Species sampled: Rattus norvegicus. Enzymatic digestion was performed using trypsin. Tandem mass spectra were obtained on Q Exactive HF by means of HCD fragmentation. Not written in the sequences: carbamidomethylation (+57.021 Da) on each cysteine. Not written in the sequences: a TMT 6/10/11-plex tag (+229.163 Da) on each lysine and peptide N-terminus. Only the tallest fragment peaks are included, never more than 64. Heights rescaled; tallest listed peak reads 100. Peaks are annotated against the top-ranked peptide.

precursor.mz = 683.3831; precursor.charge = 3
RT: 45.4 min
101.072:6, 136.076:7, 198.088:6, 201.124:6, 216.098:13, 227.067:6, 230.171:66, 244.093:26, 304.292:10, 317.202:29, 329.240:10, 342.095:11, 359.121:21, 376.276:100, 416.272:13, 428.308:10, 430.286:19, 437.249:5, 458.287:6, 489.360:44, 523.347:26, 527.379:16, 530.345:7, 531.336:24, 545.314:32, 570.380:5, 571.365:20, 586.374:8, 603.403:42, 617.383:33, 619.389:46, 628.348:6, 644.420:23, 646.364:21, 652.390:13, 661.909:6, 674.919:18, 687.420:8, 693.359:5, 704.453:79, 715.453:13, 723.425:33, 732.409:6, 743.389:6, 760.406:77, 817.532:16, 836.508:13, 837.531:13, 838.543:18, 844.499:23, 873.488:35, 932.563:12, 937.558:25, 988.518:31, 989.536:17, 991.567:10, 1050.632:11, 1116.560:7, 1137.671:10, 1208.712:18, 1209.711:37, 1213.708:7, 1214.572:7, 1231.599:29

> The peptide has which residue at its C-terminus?
That is lysine (K).

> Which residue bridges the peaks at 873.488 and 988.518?
A gap of 115.030 fits aspartate (D), residue mass 115.027.

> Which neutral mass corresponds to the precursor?
A neutral mass of 2047.127 Da follows from (m/z − 1.00728) × 3.

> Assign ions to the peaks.
376.276: y(1) +K | 489.360: y(2) +L | 603.403: y(3) +N | 704.453: y(4) +T | 817.532: y(5) +I | 932.563: y(6) +D | 317.202: b(1) +S | 416.272: b(2) +V | 545.314: b(3) +E | 646.364: b(4) +T | 760.406: b(5) +N | 873.488: b(6) +I | 988.518: b(7) +D | 1231.599: b(9) +QD | 586.374: y(3)-NH3 | 687.420: y(4)-NH3 | 628.348: b(4)-H2O | 1214.572: b(9)-NH3 | 732.409: a(5) | 198.088: int. TN-H2O | 216.098: int. TN | 244.093: int. DQ | 359.121: int. DQD | 101.072: imm(Q) | 230.171: whole tag

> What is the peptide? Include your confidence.
SVETNIDQDITNLK [high]
Likely co-fragmented peptide: SLTIAEFK (2+), giving 430.286: b(2) | 523.347: y(2) | 531.336: b(3) | 644.420: b(4) | 652.390: y(3) | 715.453: b(5) | 723.425: y(4) | 836.508: y(5) | 844.499: b(6) | 937.558: y(6) | 991.567: b(7)